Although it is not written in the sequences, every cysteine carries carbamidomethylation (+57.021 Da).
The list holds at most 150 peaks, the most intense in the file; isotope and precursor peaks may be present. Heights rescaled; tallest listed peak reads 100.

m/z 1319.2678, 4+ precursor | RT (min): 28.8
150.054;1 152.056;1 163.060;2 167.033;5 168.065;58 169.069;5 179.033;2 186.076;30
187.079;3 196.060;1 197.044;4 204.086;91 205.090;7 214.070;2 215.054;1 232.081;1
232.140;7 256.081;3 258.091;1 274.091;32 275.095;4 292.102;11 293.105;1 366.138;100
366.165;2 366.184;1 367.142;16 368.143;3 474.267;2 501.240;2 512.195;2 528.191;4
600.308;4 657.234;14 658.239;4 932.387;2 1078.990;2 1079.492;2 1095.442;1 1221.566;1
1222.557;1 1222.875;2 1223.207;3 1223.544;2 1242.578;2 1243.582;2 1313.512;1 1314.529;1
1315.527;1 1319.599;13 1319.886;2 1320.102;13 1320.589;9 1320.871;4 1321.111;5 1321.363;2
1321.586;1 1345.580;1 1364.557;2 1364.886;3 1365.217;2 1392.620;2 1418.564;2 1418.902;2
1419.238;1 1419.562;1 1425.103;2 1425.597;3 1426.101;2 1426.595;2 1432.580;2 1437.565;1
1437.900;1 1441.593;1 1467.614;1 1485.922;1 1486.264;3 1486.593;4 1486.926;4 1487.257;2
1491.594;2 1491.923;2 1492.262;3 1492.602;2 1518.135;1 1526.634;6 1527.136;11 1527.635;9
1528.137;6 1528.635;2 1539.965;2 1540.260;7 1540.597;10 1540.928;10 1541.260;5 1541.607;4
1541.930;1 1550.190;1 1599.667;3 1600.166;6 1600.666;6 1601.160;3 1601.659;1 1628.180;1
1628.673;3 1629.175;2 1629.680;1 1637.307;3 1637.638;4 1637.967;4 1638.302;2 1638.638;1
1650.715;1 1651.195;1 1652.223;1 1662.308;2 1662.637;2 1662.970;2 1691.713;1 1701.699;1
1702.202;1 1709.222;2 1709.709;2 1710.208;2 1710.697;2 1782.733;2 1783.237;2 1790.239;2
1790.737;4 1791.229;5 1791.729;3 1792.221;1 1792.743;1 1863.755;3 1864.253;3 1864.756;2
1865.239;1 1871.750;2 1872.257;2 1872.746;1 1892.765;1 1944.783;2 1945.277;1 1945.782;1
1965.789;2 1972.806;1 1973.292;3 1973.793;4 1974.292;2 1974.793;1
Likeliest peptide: GYYN[+2424.8671]QSEAGSHTLQSMYGCDVGPDGR
Est. probability: 90%
Modified residues: an N-glycan of composition HexNAc5Hex6Fuc1NeuAc1 on N4
Molecular formula: C211H325N41O111S2
Monoisotopic mass: 5273.0488 Da
Precursor mass error: -1.3 ppm
Neutral mass: 5273.042 Da
Order taken from the database: G1-L13, S15-M16, G18-D20, G22-D24, G25-R26
Assigned peaks:
mz,ion
366.138,HexHexNAc
204.086,HexNAc
168.065,HexNAc-2H2O
274.091,NeuAc-H2O
186.076,HexNAc-H2O
367.142,HexHexNAc isotope
657.234,HexHexNAcNeuAc
1527.136,Y1++ isotope
292.102,NeuAc
1527.635,Y1++ 2nd isotope
232.140,y2
205.090,HexNAc isotope
1528.137,Y1++ 3rd isotope
1600.166,Y1+Fuc++ isotope
1526.634,Y1++
1600.666,Y1+Fuc++ 2nd isotope
1791.229,Y4++ 2nd isotope
169.069,HexNAc-2H2O isotope
528.191,Hex2HexNAc
1790.737,Y4++ isotope
600.308,y6
275.095,NeuAc-H2O isotope
658.239,HexHexNAcNeuAc isotope
1628.673,Y2++ isotope
1791.729,Y4++ 3rd isotope
1601.160,Y1+Fuc++ 3rd isotope
1599.667,Y1+Fuc++
187.079,HexNAc-H2O isotope
1425.597,Y0++ isotope
368.143,HexHexNAc 2nd isotope
501.240,y5
512.195,HexHexNAcFuc
932.387,y9
1426.101,Y0++ 2nd isotope
1790.239,Y4++
1629.175,Y2++ 2nd isotope
1425.103,Y0++
1426.595,Y0++ 3rd isotope
1628.180,Y2++
1629.680,Y2++ 3rd isotope
1441.593,y13
1313.512,y12
1095.442,y10
293.105,NeuAc isotope

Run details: The digesting enzyme was trypsin. Ion dissociation was performed by HCD.